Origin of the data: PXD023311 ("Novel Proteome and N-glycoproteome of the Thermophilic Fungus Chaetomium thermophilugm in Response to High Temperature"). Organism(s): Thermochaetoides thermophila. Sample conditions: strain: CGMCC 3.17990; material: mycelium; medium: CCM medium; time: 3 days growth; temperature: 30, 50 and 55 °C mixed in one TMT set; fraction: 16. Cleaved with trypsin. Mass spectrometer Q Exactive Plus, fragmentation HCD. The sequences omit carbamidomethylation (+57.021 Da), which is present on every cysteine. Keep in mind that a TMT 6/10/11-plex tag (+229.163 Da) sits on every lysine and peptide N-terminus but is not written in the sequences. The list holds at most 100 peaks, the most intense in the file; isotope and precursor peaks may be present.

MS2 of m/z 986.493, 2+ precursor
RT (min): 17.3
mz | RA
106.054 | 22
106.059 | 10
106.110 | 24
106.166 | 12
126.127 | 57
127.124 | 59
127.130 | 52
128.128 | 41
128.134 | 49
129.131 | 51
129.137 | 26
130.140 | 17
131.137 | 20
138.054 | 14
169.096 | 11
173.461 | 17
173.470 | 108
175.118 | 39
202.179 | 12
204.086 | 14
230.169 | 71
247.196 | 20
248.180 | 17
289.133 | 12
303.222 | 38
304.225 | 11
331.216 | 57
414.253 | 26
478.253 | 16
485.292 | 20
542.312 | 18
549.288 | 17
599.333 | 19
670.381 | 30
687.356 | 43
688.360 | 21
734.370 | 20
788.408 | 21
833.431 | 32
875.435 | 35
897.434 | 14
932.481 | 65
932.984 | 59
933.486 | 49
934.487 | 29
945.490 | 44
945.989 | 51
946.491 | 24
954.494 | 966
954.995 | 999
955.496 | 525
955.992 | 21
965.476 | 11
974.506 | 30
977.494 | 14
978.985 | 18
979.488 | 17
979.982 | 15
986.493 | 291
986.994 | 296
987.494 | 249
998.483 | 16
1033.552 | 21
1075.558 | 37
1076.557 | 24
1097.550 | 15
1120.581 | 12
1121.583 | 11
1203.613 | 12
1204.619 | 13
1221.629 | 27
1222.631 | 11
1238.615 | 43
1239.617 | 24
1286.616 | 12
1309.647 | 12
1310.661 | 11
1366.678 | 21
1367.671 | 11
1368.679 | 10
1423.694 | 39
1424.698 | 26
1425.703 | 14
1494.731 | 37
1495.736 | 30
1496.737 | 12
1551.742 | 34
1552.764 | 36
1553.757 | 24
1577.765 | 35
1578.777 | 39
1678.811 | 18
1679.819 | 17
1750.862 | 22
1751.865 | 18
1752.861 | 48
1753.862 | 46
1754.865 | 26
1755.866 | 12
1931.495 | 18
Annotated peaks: 175.118 y1 +R | 687.356 y7 | 788.408 y8 +T | 875.435 y9 +S | 974.506 y10 +V | 1075.558 y11 +T | 1238.615 y12 +Y | 1309.647 y13 +A | 1366.678 y14 +G | 1423.694 y15 +G | 1494.731 y16 +A | 331.216 b1 +T | 478.253 b2 +M(ox) | 549.288 b3 +A | 734.370 b6 +GGA | 897.434 b7 +Y | 998.483 b8 +T | 1097.550 b9 +V | 289.133 y2-NH3 | 414.253 b2-CH4SO | 485.292 b3-CH4SO | 542.312 b4-CH4SO | 599.333 b5-CH4SO | 833.431 b7-CH4SO | 1033.552 b9-CH4SO | 1120.581 b10-CH4SO | 1221.629 b11-CH4SO | 1577.765 b15-H2O | 303.222 a1 | 954.494 p-CH4SO^2 | 977.494 p-H2O^2 | 986.493 p^2 | 230.169 cleaved tag | 126.127 reporter | 127.124 reporter | 127.130 reporter | 128.128 reporter | 128.134 reporter | 129.131 reporter | 129.137 reporter | 130.140 reporter | 131.137 reporter | 304.225 a1 M+1 | 688.360 y7 M+1 | 954.995 p-CH4SO^2 M+1 | 955.496 p-CH4SO^2 M+2 | 955.992 p-CH4SO^2 M+3 | 986.994 p^2 M+1 | 987.494 p^2 M+2 | 1076.557 y11 M+1 | 1121.583 b10-CH4SO M+1 | 1222.631 b11-CH4SO M+1 | 1239.617 y12 M+1 | 1310.661 y13 M+1 | 1367.671 y14 M+1 | 1368.679 y14 M+2 | 1424.698 y15 M+1 | 1425.703 y15 M+2 | 1495.736 y16 M+1 | 1496.737 y16 M+2 | 1578.777 b15-H2O M+1
Best candidate: TM(ox)AGGAYTVSTPAAAAMR (prob. 0.99)
PTMs: oxidation on M2 | Share of listed intensity explained: 82% | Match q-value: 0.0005 | Protein match: 60S ribosomal protein L43-like protein (CTHT_0026110, G0S6B0) | Position in protein: 63-80 | Measured neutral mass: 1970.971 Da